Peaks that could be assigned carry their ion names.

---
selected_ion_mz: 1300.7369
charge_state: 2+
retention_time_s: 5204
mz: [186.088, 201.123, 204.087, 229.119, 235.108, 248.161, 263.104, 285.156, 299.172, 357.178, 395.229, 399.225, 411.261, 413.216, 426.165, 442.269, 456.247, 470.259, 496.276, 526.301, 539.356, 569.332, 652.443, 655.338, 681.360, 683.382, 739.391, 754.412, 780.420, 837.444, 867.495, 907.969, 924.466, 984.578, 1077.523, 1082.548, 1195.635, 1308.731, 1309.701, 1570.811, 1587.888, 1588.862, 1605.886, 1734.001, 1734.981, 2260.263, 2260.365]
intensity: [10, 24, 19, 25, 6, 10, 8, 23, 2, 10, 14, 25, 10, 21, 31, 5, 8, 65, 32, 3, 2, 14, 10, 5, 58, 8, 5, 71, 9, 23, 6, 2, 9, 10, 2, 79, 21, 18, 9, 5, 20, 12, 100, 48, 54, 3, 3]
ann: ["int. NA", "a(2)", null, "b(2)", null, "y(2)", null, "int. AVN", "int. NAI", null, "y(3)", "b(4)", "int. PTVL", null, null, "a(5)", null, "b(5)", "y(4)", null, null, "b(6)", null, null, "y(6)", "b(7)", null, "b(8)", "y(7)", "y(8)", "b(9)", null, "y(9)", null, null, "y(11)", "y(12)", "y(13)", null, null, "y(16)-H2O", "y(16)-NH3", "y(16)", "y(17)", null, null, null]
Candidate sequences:
* DLIGAVNAIKPTVLIGTSGVGQTFTK | firm, 99%
Modifications: none
Explained intensity: 77%
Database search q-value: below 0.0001
Residues whose order the peaks leave open: D1-L2, I3-G4, P11-V13, G16-T17, G21-Q22, T25-K26

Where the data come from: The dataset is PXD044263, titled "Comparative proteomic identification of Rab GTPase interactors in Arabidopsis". The sample comes from Arabidopsis thaliana. The sample: strain: Col-0; material: roots; treatment: naphthyl acetic acid; dose: 5 µM; time: 3 days after treatment (17 days growth); medium: 0.3x Murashige and Skoog, 1% sucrose, liquid; extract: anti-GFP co-immunoprecipitation of crosslinked microsomes. Enzyme: trypsin. Measured on Q Exactive.